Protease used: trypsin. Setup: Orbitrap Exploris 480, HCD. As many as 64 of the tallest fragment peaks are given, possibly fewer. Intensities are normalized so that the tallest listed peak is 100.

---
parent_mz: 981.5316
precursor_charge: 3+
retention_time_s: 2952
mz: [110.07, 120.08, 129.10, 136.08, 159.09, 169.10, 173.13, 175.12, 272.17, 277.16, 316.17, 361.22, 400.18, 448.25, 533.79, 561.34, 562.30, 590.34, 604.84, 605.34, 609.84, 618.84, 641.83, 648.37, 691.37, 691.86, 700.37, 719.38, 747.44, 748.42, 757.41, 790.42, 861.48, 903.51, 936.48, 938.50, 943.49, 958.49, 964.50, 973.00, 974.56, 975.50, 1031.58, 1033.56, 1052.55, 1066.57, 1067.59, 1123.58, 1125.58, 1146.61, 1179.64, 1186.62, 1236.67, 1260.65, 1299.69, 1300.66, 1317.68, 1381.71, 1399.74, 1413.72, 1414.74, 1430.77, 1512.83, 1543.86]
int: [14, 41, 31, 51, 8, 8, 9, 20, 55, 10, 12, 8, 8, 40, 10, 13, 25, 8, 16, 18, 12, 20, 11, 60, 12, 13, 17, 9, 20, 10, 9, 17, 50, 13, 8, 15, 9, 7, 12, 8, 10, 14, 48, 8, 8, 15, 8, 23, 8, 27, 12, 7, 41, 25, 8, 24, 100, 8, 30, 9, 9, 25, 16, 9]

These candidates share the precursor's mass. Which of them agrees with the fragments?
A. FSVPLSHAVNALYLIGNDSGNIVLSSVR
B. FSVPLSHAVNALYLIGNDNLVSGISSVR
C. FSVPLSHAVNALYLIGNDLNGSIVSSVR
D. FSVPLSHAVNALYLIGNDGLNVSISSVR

The answer is D, FSVPLSHAVNALYLIGNDGLNVSISSVR. The counts of b and y ions that match are 19 for A, 19 for B, 19 for C and 23 for D.

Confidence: confident, 99%
Interpreted peaks:
Imm-H 110.07
Imm-F 120.08
Imm-Y 136.08
y1 175.12
internal LY 277.16
b3-H2O 316.17
y3 361.22
internal IGND 400.18
y4 448.25
y5 561.34
b11 2+ 562.30
b12-H2O 2+ 609.84
b12 2+ 618.84
y6 648.37
b13-H2O 2+ 691.37
b13-NH3 2+ 691.86
b13 2+ 700.37
y7 747.44
y8 861.48
b9 938.50
y9 974.56
y10 1031.58
b10 1052.55
b11 1123.58
y11 1146.61
b12 1236.67
y12 1260.65
y13-NH3 1300.66
y13 1317.68
b13-H2O 1381.71
b13 1399.74
y14-NH3 1413.72
y14 1430.77
b14 1512.83
y15 1543.86